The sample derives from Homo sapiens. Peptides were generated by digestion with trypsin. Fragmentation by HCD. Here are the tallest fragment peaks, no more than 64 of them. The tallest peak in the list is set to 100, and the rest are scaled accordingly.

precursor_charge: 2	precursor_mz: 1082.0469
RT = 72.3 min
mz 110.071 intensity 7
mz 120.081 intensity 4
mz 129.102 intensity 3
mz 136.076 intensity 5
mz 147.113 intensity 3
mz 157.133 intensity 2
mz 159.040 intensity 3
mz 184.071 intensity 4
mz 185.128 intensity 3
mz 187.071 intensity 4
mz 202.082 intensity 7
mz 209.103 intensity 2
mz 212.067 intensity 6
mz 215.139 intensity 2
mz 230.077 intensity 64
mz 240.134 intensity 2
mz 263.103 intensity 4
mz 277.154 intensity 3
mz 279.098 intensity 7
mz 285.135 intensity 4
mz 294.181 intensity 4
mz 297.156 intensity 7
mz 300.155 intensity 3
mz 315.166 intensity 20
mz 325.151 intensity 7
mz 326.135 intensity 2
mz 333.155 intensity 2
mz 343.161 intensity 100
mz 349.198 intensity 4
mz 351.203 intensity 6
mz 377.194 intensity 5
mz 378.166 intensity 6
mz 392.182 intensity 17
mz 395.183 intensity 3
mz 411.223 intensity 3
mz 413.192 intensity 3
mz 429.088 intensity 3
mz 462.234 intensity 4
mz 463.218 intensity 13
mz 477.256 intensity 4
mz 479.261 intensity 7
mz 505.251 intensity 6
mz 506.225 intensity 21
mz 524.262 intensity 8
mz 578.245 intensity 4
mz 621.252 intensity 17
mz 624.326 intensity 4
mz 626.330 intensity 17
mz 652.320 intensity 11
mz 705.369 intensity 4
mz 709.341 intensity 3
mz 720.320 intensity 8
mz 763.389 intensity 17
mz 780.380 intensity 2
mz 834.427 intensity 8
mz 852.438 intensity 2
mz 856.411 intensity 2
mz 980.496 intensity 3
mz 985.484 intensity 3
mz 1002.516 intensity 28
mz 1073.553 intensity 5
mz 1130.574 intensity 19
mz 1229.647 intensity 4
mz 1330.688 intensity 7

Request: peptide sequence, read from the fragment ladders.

The 2+ precursor at m/z 1082.0469 corresponds to a neutral mass of 2162.079 Da.

Beginning at water plus a proton (19.018), read the y ions from the C-terminus:
y1 147.113: +128.095 = K
y2 294.181: +147.068 = F
y3 351.203: +57.022 = G
y4 479.261: +128.058 = Q
y5 626.330: +147.069 = F
y6 763.389: +137.059 = H
y7 834.427: +71.038 = A
y9 1002.516: +168.089 = a gap that fits A + P (order open)
y10 1073.553: +71.037 = A
y11 1130.574: +57.021 = G
y12 1229.647: +99.073 = V
y13 1330.688: +101.041 = T
Gap from the last y ion to MH+: 832.40 = a gap of unknown composition

For the b series, read from the N-terminus and start from a proton (1.007):
b1 159.040: +158.033 = D with the terminal +43.01
b2 230.077: +71.037 = A
b3 343.161: +113.084 = L/I
b4 506.225: +163.064 = Y
b5 621.252: +115.027 = D
b6 720.320: +99.068 = V

From b 720.320, y 1330.688 and the neutral mass: 113.09 = L/I

Result: [+43.0058]-DALYDVLTVGA(168.089 Da)AHFQGFK, incomplete where a mass is shown. Mass does not tell L from I, so L stands for either.

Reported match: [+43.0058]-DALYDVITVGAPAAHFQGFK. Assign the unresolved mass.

- PA: calculated 168.090, observed 168.089
The whole peptide comes to 2162.080 Da, against 2162.079 measured.

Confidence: high
Annotated peaks:
immonium H 110.071
immonium F 120.081
y1-18 129.102
immonium Y 136.076
y1 147.113
int AL-28 157.133
b1 159.040
int AL 185.128
a2 202.082
int AH 209.103
b2-18 212.067
int IT 215.139
b2 230.077
int APA 240.134
y2-17 277.154
int YD 279.098
int HF 285.135
y2 294.181
int GAPA 297.156
a3 315.166
b3-18 325.151
int FQG 333.155
b3 343.161
y3 351.203
int PAAH 377.194
int YDV 378.166
int LYD 392.182
int HFQ 413.192
y4-17 462.234
int ALYD 463.218
y4 479.261
b4 506.225
int PAAHF 524.262
b5 621.252
y5 626.330
int PAAHFQ 652.320
b6 720.320
y6 763.389
y7 834.427
y9-17 985.484
y9 1002.516
y10 1073.553
y11 1130.574
y12 1229.647
y13 1330.688